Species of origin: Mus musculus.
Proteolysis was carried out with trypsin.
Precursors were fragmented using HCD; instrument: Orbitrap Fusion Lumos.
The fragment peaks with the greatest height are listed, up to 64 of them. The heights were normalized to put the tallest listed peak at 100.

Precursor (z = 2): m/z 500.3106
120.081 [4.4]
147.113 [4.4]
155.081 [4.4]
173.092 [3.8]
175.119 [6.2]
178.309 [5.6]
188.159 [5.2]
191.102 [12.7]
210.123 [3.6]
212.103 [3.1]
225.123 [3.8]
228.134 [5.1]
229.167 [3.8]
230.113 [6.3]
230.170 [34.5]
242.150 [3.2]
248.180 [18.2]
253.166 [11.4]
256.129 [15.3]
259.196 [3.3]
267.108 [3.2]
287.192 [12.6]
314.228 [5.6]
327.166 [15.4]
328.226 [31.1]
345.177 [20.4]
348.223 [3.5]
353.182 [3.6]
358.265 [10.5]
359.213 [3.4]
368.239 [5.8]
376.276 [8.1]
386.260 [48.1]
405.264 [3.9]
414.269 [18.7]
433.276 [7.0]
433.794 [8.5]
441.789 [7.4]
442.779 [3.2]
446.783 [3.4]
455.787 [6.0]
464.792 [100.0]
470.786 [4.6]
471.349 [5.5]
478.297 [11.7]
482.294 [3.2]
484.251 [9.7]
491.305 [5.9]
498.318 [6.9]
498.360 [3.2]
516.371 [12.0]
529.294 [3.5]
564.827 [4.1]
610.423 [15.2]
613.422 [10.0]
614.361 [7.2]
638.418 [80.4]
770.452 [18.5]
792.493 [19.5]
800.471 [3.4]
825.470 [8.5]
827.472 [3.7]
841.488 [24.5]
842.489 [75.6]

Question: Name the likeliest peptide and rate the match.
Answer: [TMT6plex]-GVLRPGTA
Match confidence: fairly high
Other contenders: none close

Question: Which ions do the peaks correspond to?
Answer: {"y2-H2O": 173.092, "y2": 191.102, "y3-H2O": 230.113, "intact tag": 230.170, "internal PGT": 256.129, "a1": 259.196, "b1": 287.192, "y4-H2O": 327.166, "b4^2": 328.226, "y4": 345.177, "a2": 358.265, "b5-NH3^2": 368.239, "b2": 386.260, "b6^2": 405.264, "b7-H2O^2": 446.783, "b7^2": 455.787, "a3": 471.349, "y5-NH3": 484.251, "p-H2O^2": 491.305, "y6": 614.361, "b4-NH3": 638.418, "b6-NH3": 792.493}

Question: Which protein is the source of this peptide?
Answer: Epiplakin (Eppk1, Q8R0W0), residues 2260 to 2267.

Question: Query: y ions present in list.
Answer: y2, y4 and y6.